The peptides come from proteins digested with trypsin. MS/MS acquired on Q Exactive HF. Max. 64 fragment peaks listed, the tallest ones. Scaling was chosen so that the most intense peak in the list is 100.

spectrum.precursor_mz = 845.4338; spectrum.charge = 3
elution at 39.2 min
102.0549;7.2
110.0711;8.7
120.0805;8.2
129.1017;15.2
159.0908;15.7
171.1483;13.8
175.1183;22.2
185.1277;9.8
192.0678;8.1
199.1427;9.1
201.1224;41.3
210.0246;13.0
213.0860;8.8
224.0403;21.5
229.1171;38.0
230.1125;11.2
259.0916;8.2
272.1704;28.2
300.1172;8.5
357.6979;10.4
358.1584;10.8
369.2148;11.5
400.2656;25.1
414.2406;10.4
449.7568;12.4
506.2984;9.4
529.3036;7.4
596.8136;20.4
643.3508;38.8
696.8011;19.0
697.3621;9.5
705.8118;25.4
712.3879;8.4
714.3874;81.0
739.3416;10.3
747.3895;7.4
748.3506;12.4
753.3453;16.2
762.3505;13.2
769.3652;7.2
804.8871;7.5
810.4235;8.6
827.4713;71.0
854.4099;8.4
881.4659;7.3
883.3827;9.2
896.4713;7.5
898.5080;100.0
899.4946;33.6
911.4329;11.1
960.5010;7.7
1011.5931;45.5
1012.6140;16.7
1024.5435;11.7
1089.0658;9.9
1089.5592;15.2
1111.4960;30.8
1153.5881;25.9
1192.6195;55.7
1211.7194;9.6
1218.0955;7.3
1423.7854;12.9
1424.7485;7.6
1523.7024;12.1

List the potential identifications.
VEEEQQRPDPDSLLALANEKPR
Chance of being right: 99%

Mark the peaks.
immonium E: 102.0549
y1: 175.1183
internal-LA: 185.1277
a2: 201.1224
internal-PD: 213.0860
b2: 229.1171
internal-EE: 259.0916
y2: 272.1704
internal-PDS: 300.1172
y6^2: 357.6979
b3: 358.1584
y3: 400.2656
y7^2: 414.2406
y8^2: 449.7568
y9^2: 506.2984
y4: 529.3036
y5: 643.3508
b12-18^2: 696.8011
y6-17: 697.3621
b12^2: 705.8118
y6: 714.3874
b13-18^2: 753.3453
b13^2: 762.3505
y7: 827.4713
b15^2: 854.4099
y8: 898.5080
y9: 1011.5931
y18^2: 1024.5435
y19^2: 1089.0658
y19^2 isotope: 1089.5592
b9: 1111.4960
y20^2: 1153.5881
y21^2: 1218.0955
y13: 1423.7854
b13: 1523.7024